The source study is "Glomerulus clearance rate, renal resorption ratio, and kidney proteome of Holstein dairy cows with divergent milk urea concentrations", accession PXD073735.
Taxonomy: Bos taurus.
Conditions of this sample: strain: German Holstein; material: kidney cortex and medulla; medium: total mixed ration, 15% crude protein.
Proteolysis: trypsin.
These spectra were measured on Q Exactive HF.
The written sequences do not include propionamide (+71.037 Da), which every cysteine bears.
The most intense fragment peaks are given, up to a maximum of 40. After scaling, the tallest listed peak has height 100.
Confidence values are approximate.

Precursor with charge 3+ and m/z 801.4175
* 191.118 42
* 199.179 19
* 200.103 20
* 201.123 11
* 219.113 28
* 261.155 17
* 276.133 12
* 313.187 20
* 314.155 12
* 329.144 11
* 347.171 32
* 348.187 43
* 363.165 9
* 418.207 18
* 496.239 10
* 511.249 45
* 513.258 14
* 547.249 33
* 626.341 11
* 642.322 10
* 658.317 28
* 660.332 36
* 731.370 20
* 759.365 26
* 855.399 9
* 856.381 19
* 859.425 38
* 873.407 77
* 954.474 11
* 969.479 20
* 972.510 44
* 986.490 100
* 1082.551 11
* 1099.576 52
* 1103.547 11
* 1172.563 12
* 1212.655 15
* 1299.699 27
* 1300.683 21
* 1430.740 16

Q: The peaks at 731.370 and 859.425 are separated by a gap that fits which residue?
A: Between the peaks lies a gap of 128.055, matching glutamine (Q), for which the residue mass is 128.059.

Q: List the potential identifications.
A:
1. AFQAEIAQLMSLIINTFYSNK 0.99

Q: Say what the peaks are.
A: y2 261.155, y3 348.187, y4 511.249, y5 658.317, y6 759.365, y7 873.407, y8 986.490, y9 1099.576, y10 1212.655, y11 1299.699, y12 1430.740, b2 219.113, b3 347.171, b4 418.207, b5 547.249, b6 660.332, b7 731.370, b8 859.425, b9 972.510, b10 1103.547, y7-H2O 855.399, y7-NH3 856.381, y9-NH3 1082.551, b6-H2O 642.322, b11-H2O 1172.563, a2 191.118, QA internal 200.103, SL internal 201.123, FQ internal 276.133, IAQ internal 313.187, QAE internal 329.144, NTF internal 363.165

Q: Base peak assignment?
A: m/z: 986.490 | Ion: y8 | Description: the last 8 residues (INTFYSNK), charge 1+